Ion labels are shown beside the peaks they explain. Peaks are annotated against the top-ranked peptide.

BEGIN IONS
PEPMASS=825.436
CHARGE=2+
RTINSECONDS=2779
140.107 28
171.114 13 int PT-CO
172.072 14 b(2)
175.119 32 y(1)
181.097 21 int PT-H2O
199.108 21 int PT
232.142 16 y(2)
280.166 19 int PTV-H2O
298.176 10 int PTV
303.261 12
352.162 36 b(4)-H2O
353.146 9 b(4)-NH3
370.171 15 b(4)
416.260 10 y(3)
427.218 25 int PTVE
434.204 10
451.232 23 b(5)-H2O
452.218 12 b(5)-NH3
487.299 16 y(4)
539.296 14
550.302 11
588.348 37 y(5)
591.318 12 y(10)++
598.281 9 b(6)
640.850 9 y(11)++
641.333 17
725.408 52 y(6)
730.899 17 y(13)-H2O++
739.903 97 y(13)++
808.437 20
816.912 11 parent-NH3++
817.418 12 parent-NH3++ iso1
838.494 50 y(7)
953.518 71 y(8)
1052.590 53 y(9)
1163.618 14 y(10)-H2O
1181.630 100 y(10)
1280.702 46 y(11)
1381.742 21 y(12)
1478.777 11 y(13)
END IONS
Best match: GNPTVEVDLHTAK(prop)GR, probability 0.90
Formula: C70H116N22O24; Share of listed intensity explained: 89%; Bonds covered: 13 of 14; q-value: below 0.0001; Protein match: Beta-enolase (ENO3, P13929); Protein's organism: Homo sapiens; Residues the ladder does not order: G1-N2

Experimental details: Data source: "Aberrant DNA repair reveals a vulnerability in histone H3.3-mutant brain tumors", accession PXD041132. The origin of the sample is Homo sapiens. The sample: strain: U2OS; material: cells (histone gel bands from total extract). The protease here was trypsin. Instrument = Q Exactive HF; fragmentation = HCD.